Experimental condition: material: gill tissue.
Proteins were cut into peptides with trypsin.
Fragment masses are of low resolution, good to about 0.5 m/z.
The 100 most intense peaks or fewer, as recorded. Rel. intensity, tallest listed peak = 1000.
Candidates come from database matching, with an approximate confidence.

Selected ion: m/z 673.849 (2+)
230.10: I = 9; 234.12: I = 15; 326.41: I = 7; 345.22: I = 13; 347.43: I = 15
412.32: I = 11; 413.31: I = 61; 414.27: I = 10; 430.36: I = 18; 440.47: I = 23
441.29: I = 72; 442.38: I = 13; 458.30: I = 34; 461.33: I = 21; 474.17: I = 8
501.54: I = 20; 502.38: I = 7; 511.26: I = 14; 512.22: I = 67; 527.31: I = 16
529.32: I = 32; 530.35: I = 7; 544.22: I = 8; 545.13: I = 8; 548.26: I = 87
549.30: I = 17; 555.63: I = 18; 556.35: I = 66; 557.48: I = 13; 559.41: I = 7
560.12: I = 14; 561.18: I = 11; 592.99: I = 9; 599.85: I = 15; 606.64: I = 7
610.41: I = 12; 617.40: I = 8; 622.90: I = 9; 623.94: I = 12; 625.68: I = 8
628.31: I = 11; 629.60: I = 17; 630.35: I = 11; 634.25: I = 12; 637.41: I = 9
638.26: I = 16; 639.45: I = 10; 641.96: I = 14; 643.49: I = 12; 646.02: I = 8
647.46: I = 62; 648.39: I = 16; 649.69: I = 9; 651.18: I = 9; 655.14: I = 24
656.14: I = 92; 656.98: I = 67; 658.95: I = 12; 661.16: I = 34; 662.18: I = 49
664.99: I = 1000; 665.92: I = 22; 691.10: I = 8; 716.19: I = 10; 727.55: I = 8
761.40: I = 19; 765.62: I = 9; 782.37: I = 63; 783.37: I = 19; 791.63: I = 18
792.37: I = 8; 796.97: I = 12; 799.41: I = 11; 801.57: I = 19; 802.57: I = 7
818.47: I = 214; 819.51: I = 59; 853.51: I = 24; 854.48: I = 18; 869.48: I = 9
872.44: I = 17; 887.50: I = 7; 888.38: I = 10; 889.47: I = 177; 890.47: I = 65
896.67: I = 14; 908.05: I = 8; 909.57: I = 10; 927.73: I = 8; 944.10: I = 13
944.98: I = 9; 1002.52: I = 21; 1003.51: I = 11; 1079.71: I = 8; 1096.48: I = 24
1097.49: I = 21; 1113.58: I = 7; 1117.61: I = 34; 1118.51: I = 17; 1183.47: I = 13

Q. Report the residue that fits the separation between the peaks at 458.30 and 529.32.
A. The gap amounts to 71.02; the matching residue is alanine (A) at residue mass 71.04.

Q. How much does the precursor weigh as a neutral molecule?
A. First m/z − 1.00728, then × 2: 1345.683 Da.

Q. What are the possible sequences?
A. QTDIAGNVSNLSK
Conf.: firm

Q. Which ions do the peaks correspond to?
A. 441.29 [b4-NH3]; 442.38 [b4-NH3+i]; 458.30 [b4]; 461.33 [y4]; 512.22 [b5-NH3]; 529.32 [b5]; 548.26 [y5]; 549.30 [y5+i]; 647.46 [y6]; 648.39 [y6+i]; 664.99 [precursor-H2O²⁺]; 782.37 [b8-NH3]; 783.37 [b8-NH3+i]; 818.47 [y8]; 819.51 [y8+i]; 889.47 [y9]; 890.47 [y9+i]; 1002.52 [y10]; 1003.51 [y10+i]; 1096.48 [b11-NH3]; 1117.61 [y11]; 1118.51 [y11+i]

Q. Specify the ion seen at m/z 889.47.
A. The peak at m/z 889.47 is assigned to y9, which represents the last 9 residues (AGNVSNLSK), charge 1+.

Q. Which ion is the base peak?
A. You are looking at precursor-H2O²⁺ at m/z 664.99, which corresponds to the whole peptide after loss of water.